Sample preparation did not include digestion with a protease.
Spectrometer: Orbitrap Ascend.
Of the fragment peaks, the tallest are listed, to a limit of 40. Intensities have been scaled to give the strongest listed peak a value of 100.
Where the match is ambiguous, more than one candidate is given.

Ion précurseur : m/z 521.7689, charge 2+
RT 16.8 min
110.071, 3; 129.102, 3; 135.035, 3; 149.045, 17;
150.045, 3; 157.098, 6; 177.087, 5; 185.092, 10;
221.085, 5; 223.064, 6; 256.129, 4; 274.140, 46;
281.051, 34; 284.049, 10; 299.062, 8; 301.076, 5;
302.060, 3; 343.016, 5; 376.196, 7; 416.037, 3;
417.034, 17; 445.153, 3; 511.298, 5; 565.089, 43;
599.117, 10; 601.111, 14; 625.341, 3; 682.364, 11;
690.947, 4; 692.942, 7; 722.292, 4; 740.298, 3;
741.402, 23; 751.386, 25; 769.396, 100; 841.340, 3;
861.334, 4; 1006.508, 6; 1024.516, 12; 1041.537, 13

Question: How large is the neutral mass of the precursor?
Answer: Result 1041.523 Da; calc: (m/z − 1.00728) × 2.

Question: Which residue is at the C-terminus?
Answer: A (alanine).

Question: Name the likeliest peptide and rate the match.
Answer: RPASVNGSPSA
Match confidence: 99%

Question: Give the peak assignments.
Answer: 157.098 (int SP-CO) | 177.087 (y2) | 185.092 (int SP) | 256.129 (y3-H2O) | 274.140 (y3) | 376.196 (b8-H2O++) | 511.298 (b5) | 625.341 (b6) | 682.364 (b7) | 741.402 (a8) | 751.386 (b8-H2O) | 769.396 (b8)

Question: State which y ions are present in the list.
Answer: y2 and y3.